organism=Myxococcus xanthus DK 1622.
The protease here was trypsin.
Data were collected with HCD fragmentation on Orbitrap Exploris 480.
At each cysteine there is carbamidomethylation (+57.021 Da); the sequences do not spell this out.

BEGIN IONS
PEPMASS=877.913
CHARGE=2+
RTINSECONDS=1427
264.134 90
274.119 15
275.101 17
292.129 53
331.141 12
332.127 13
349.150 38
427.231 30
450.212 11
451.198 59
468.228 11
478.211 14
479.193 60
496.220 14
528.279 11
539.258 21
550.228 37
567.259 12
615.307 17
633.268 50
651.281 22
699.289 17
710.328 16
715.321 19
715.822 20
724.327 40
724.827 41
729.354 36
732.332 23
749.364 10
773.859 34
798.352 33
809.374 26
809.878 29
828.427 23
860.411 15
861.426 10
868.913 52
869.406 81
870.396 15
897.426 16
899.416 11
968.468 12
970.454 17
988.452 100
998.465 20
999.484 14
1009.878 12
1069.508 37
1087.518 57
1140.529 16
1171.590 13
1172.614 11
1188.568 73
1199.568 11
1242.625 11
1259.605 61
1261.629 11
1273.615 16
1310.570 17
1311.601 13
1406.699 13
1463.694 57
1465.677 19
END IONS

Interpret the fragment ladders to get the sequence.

The neutral mass calculated from the precursor m/z 877.913 and charge 2+ is 1753.811 Da.

We read the y series from the C-terminus, starting from water plus a proton (19.018):
y(n) 427.231: +408.213 = a gap, left open
y(n) 528.279: +101.048 = T
y(n) 615.307: +87.028 = S
y(n) 729.354: +114.047 = N
y(n) 828.427: +99.073 = V
y(n) 988.452: +160.025 = C(+57.02)
y(n) 1087.518: +99.066 = V
y(n) 1188.568: +101.050 = T
y(n) 1259.605: +71.037 = A
y(n) 1463.694: +204.089 = a gap (could be F + G, in either order)
End of the y ladder to MH+: 291.12 = a gap (could be Q + Y, in either order)

b series | from N-terminus | start H+ (1.007):
b2 292.129: +291.122 = a gap (could be Q + Y, in either order)
b3 349.150: +57.021 = G
b4 496.220: +147.070 = F
b5 567.259: +71.039 = A
b(n) 1140.529: +573.270 = a gap, left open

These steps get as far as [291.122 Da]GFATVCVNST[408.213 Da], leaving the gaps open.

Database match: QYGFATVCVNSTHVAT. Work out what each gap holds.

291.122 = QY (calculated 291.122)
408.213 = HVAT (calculated 408.212)
Its calculated mass is 1753.809 Da, and the precursor gives 1753.811.

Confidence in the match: 0.99
What each peak is: a2 at 264.134, b2-H2O at 274.119, b2-NH3 at 275.101, b2 at 292.129, b3-H2O at 331.141, b3-NH3 at 332.127, b3 at 349.150, y4 at 427.231, a4 at 468.228, b4-H2O at 478.211, b4-NH3 at 479.193, b4 at 496.220, y5 at 528.279, a5 at 539.258, b5-NH3 at 550.228, b5 at 567.259, y6 at 615.307, b6-NH3 at 651.281, b13-H2O++ at 724.327, b13-NH3++ at 724.827, y7 at 729.354, b7-H2O at 749.364, b14-H2O++ at 773.859, b15-H2O++ at 809.374, b15-NH3++ at 809.878, y8 at 828.427, precursor-H2O++ at 868.913, precursor-NH3++ at 869.406, y9-H2O at 970.454, y9 at 988.452, y10-H2O at 1069.508, y10 at 1087.518, b10 at 1140.529, y11 at 1188.568, y12 at 1259.605, b12-H2O at 1310.570, y14 at 1463.694